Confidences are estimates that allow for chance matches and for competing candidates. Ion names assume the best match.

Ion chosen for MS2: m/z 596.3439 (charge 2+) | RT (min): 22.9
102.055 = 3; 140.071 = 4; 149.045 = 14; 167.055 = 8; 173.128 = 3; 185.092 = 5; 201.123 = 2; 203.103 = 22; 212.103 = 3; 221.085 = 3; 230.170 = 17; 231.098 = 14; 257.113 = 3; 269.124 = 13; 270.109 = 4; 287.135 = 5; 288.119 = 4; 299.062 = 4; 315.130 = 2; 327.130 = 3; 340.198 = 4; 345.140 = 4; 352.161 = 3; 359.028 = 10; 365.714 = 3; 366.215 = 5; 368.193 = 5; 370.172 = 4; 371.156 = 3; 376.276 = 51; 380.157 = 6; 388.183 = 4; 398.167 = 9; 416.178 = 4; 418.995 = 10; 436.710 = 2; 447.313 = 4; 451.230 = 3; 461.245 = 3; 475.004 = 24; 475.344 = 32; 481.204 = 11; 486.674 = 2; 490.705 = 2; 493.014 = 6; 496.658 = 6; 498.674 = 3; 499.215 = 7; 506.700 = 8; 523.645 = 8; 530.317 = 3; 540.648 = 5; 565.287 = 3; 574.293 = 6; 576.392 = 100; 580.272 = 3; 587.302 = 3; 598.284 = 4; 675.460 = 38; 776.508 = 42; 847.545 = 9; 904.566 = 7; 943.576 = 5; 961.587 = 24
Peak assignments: 102.055 is immonium E, 173.128 is internal TV-CO, 201.123 is internal TV, 203.103 is a2, 230.170 is cleaved tag, 231.098 is b2, 270.109 is b3-H2O, 287.135 is internal GGAT, 288.119 is b3, 315.130 is internal EGGA, 327.130 is b4-H2O, 345.140 is b4, 376.276 is y1, 388.183 is a5, 398.167 is b5-H2O, 416.178 is b5, 475.344 is y2, 499.215 is b6-H2O, 576.392 is y3, 598.284 is b7-H2O, 675.460 is y4, 776.508 is y5, 847.545 is y6, 904.566 is y7, 943.576 is y8-H2O, 961.587 is y8
Suggested sequence: TEGGATVTVK[TMT6plex]
Confidence in the match: near certain, 99%
Calculated mass: 1190.6710 Da; Error: +1.9 ppm; Intensity explained: 66%; Backbone bonds with an ion: 8 of 9; Protein match: Myosin-4 (Myh4, Q5SX39); Position in protein: 64-73; Protein's organism: Mus musculus; Measured neutral mass: 1190.673 Da

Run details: Sample from Mus musculus. Conditions of this sample: strain: C57BL/6J; material: quadriceps muscle; extract: TiO2 phosphopeptide enrichment (acetyl-lysine flow-through); sex: male; mixed groups: young, aged, aged + Corylin, pooled reference. Proteolysis: trypsin. Measured on Orbitrap Fusion Lumos.